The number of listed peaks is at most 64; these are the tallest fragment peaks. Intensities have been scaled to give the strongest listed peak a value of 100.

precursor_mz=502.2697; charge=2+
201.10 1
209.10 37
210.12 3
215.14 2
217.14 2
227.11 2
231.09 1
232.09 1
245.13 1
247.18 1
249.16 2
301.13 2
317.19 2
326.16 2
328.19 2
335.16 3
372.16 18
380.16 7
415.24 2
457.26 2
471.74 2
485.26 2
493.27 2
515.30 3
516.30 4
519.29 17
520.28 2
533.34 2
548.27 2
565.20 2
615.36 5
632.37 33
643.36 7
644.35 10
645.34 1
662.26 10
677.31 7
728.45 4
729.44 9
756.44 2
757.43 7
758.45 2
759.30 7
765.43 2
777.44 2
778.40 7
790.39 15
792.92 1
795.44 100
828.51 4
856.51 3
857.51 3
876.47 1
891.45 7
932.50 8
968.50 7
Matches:
1. AHYISSGIR	tentative, 50%
2. AHYISSGLR	tentative, 50%
The I/L forms fit the peaks equally well.
Precursor neutral mass: 1002.525 Da
Fragment annotation, taking the likeliest candidate: b2 at 209.10, y3-17 at 328.19, b3 at 372.16, b4 at 485.26, parent-18(2+) at 493.27, y5 at 519.29, y6 at 632.37, y7 at 795.44, y8 at 932.50

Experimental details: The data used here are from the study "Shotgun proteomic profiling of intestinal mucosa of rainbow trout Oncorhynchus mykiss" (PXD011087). The origin of the sample is Oncorhynchus mykiss. Sample details: material: posterior intestinal mucosa; treatment: Yersinia ruckeri biotype 2 (A7959-11) bath exposure; time: 3 days post exposure; extract: FASP tryptic digest. The digesting enzyme was trypsin. Instrument for these spectra: TripleTOF 5600.